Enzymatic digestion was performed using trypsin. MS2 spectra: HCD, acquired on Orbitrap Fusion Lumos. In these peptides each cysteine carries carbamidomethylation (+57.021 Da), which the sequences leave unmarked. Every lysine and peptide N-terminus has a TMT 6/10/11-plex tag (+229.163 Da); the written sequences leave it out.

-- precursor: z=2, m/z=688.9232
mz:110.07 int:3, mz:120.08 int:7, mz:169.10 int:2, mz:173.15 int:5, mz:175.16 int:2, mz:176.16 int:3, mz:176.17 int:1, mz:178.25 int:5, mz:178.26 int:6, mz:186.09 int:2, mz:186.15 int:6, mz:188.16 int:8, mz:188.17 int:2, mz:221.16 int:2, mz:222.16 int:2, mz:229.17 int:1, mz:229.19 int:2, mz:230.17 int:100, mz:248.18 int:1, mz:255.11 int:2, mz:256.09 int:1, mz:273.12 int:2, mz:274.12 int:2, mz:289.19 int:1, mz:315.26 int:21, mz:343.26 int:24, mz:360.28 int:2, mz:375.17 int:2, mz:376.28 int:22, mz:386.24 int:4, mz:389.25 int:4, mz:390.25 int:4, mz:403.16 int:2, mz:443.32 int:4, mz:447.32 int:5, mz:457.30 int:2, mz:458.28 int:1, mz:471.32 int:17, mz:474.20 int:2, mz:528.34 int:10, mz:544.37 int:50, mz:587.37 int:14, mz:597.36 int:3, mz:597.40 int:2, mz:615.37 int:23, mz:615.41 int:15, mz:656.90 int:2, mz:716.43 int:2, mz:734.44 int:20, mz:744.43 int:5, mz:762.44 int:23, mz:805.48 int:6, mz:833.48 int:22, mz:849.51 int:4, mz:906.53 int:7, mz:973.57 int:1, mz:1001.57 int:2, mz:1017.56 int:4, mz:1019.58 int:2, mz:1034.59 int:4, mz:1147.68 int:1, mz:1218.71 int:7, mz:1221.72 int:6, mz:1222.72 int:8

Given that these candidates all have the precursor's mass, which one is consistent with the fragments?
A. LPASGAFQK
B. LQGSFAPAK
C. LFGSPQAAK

B; LQGSFAPAK. Matches among the b and y ions: 4 for A, 14 for B and 5 for C.

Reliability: 0.99
Peaks accounted for:
imm F: 120.08
AP internal: 169.10
QG internal: 186.09
whole tag: 230.17
QGS-H2O internal: 255.11
QGS internal: 273.12
a1: 315.26
b1: 343.26
y1: 376.28
a2: 443.32
y2: 447.32
b2: 471.32
b3: 528.34
y3: 544.37
a4: 587.37
b4-H2O: 597.36
b4: 615.37
y4: 615.41
a5: 734.44
b5-H2O: 744.43
b5: 762.44
a6: 805.48
b6: 833.48
y6: 849.51
y7: 906.53
a8: 973.57
b8: 1001.57
y8-NH3: 1017.56
y8: 1034.59